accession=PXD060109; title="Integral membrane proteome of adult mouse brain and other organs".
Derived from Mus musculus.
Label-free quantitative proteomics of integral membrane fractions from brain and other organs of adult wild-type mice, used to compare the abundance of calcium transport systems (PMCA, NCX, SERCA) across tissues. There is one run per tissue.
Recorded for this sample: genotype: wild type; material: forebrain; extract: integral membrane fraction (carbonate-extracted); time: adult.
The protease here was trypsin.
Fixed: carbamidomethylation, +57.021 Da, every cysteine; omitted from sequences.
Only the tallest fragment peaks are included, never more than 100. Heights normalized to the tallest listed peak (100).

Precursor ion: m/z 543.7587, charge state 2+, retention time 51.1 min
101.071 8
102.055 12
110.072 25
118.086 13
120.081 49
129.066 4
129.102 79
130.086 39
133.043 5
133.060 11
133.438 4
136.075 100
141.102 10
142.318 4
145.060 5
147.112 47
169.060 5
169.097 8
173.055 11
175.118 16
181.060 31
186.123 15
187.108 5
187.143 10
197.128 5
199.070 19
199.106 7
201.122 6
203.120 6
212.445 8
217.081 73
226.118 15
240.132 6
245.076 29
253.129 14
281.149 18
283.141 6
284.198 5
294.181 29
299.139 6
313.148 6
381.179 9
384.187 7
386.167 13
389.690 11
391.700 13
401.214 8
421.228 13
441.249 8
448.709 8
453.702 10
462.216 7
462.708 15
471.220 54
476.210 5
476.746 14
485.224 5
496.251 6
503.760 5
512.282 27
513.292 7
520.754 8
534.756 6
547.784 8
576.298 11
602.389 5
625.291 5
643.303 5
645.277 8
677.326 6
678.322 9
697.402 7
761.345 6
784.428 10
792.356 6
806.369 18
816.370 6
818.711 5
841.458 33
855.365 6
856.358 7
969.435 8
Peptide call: [Formyl]-NKDKEYYV, probability 50%
Measured neutral mass: 1085.503 Da
Peak identities:
* 136.075 = immonium Y
* 281.149 = y2
* 806.369 = b6
* 253.129 = b2-H2O
* 118.086 = y1
* 386.167 = b3
* 102.055 = immonium E
* 969.435 = b7
* 534.756 = parent-H2O++
* 816.370 = y6
* 496.251 = b4-H2O
* 313.148 = b5-H2O++
* 625.291 = b5-H2O
* 476.210 = b7-H2O++
* 485.224 = b7++
* 643.303 = b5